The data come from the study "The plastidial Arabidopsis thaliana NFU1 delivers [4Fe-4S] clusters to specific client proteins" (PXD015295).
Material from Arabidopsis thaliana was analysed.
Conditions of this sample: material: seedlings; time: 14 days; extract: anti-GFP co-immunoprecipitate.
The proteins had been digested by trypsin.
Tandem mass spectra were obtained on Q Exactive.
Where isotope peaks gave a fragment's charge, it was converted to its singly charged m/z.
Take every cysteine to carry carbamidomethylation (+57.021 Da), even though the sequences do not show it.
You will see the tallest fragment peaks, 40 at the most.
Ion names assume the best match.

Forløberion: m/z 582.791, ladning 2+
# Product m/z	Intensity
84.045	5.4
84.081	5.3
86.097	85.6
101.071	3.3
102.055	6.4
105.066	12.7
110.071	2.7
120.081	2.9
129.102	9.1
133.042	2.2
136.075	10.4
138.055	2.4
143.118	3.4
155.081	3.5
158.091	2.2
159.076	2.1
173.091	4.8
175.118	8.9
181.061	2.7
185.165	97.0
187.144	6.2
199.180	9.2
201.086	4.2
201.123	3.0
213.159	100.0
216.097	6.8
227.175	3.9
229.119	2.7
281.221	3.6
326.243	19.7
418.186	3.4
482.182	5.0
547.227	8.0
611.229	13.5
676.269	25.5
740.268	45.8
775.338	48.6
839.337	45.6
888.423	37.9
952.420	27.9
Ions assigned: 175.118 is y1 +R, 482.182 is y3 +CM(ox), 611.229 is y4 +E, 740.268 is y5 +E, 839.337 is y6 +V, 952.420 is y7 +I, 213.159 is b2 +VL, 326.243 is b3 +I, 158.091 is y1-NH3, 418.186 is y3-CH4SO, 547.227 is y4-CH4SO, 676.269 is y5-CH4SO, 775.338 is y6-CH4SO, 888.423 is y7-CH4SO, 185.165 is a2, 199.180 is int. LI-CO, 201.123 is int. VE-CO, 227.175 is int. LI, 229.119 is int. VE, 84.045 is E-H2O immonium, 86.097 is L/I immonium, 102.055 is E immonium, 133.042 is C(cam) immonium
Candidate: VLIVEECM(ox)R - 0.99
Observed mass: 1163.567 Da
Residues the ladder does not order: V1-L2, C7-M8